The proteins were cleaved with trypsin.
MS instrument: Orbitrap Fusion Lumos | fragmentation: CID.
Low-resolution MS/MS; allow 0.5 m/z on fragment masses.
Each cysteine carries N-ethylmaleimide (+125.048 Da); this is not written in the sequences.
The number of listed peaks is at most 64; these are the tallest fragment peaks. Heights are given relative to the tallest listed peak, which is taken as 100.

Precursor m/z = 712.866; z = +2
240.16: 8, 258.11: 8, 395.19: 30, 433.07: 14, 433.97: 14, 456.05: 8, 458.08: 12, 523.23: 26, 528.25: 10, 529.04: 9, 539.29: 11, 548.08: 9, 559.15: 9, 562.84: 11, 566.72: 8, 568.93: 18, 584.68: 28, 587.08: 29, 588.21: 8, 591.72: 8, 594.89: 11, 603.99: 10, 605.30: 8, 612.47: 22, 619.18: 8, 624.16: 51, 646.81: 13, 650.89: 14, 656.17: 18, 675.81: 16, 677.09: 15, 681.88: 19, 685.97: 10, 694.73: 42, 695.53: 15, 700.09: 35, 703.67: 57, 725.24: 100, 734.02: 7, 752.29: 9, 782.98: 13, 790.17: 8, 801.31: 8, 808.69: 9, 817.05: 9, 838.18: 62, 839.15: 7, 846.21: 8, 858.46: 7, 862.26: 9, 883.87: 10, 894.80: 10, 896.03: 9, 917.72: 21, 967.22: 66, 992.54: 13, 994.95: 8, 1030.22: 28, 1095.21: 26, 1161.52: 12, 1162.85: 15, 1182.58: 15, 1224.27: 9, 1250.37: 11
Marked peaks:
mz,ion
395.19,y3
523.23,y4
624.16,y5
725.24,y6
838.18,y7
967.22,y8
1095.21,y9
548.08,y9²⁺
1224.27,y10
656.17,y11²⁺
458.08,b4
587.08,b5
700.09,b6
801.31,b7
1030.22,b9
568.93,b5-H2O
559.15,a5
703.67,p-H2O²⁺
588.21,b5 iso1
839.15,y7 iso1
Assignment: ISEQEITTQTFK
Probability: 0.99
Elemental formula: C62H101N15O23
Calculated monoisotopic mass: 1423.7195 Da
Explained intensity: 53%
Cleavages seen: 9 of 11
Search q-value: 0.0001
Order taken from the database: T10-K12